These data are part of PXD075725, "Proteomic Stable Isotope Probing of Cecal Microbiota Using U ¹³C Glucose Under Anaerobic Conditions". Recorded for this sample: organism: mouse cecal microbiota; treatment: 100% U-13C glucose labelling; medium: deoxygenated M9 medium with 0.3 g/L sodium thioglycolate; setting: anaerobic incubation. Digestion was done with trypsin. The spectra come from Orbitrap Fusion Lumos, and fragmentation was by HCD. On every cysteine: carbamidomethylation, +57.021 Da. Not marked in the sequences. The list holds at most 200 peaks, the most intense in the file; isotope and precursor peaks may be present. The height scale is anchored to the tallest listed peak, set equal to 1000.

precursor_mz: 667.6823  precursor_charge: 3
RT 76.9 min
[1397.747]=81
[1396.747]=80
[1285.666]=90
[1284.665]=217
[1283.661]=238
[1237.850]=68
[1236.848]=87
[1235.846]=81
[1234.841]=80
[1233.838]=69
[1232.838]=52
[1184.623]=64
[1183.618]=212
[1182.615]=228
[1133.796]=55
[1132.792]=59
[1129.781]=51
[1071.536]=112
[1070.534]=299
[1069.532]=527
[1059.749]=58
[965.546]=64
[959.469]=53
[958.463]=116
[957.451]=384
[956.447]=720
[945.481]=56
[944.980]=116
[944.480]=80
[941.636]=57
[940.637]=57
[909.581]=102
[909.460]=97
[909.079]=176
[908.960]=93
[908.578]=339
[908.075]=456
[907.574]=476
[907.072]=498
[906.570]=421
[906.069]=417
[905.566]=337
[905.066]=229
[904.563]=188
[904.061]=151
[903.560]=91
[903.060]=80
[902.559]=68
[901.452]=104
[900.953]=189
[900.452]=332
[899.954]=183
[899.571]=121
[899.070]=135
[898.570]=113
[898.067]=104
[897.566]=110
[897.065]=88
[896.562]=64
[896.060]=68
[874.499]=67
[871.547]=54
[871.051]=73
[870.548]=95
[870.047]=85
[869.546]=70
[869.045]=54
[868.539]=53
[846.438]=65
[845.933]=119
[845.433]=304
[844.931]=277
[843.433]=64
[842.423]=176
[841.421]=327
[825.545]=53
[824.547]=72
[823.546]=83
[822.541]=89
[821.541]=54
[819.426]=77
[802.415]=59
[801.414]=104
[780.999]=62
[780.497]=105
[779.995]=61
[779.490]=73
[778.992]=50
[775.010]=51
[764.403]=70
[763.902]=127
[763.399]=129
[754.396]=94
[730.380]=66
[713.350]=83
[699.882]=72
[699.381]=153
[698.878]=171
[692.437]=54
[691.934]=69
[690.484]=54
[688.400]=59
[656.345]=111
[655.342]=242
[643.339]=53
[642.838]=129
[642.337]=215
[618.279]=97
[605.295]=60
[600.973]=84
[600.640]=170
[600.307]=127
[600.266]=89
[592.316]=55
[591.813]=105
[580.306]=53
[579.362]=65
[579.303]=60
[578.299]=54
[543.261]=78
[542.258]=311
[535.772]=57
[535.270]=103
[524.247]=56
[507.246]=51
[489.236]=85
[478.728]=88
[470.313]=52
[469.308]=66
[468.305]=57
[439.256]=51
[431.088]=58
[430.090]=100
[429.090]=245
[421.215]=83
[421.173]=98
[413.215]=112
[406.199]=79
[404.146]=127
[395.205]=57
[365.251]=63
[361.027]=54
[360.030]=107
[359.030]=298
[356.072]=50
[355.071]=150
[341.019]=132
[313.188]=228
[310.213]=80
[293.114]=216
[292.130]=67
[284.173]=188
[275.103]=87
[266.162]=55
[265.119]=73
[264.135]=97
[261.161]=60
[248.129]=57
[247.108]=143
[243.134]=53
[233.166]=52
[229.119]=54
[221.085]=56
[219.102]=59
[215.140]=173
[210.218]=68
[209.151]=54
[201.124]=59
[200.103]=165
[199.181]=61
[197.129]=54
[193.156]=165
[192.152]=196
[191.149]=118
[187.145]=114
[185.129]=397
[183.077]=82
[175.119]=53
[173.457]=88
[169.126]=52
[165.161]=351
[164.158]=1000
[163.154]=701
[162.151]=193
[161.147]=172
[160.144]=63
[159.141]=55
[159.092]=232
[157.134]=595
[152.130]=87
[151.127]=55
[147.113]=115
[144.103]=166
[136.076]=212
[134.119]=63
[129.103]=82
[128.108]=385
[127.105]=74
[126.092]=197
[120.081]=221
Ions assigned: 147.113 y_1, 284.173 y_2, 413.215 y_3, 542.258 y_4, 655.342 y_5, 841.421 y_6, 421.215 y_6^2, 956.447 y_7, 478.728 y_7^2, 1069.532 y_8, 535.270 y_8^2, 1182.615 y_9, 591.813 y_9^2, 1283.661 y_10, 642.337 y_10^2, 1396.747 y_11, 698.878 y_11^2, 763.399 y_12^2, 844.931 y_13^2, 908.960 y_14^2, 944.480 y_15^2, 185.129 b_2, 313.188 b_3, 605.295 b_5, 819.426 b_7, 129.103 y_1-H2O, 266.162 y_2-H2O, 395.205 y_3-H2O, 524.247 y_4-H2O, 754.396 y_12-H2O^2, 899.954 y_14-H2O^2, 900.452 y_14-NH3^2, 801.414 b_7-H2O, 157.134 a_2, 187.145 int LT-CO, 197.129 int LT-H2O, 200.103 int AQ, 201.124 int LD-CO, 215.140 int LT, 229.119 int LD, 243.134 int EL, 264.135 int QY-CO, 265.119 int YE-CO, 275.103 int YE-H2O, 292.130 int QY, 293.114 int YE, 406.199 int YEL, 421.173 int QYE, 507.246 int YELT, 136.076 Y immonium, 159.092 W immonium, 535.772 y_8^2+i, 543.261 y_4+i, 592.316 y_9^2+i, 642.838 y_10^2+i, 643.339 y_10^2+2i, 656.345 y_5+i, 699.381 y_11^2+i, 699.882 y_11^2+2i, 763.902 y_12^2+i, 764.403 y_12^2+2i, 802.415 b_7-H2O+i, 842.423 y_6+i, 843.433 y_6+2i, 845.433 y_13^2+i, 845.933 y_13^2+2i, 846.438 y_13^2+3i, 900.953 y_14-NH3^2+i, 901.452 y_14-NH3^2+2i, 909.460 y_14^2+i, 944.980 y_15^2+i, 945.481 y_15^2+2i, 957.451 y_7+i, 1070.534 y_8+i, 1071.536 y_8+2i, 1183.618 y_9+i, 1184.623 y_9+2i, 1284.665 y_10+i, 1285.666 y_10+2i, 1397.747 y_11+i
Plausible peptides:
* LAQYELTLLDWIEEHK, 0.99
Chemical formula: C93H141N21O28
Intensity explained: 45%
Neutral mass: 2000.025 Da
Order not fixed by the main ion series: none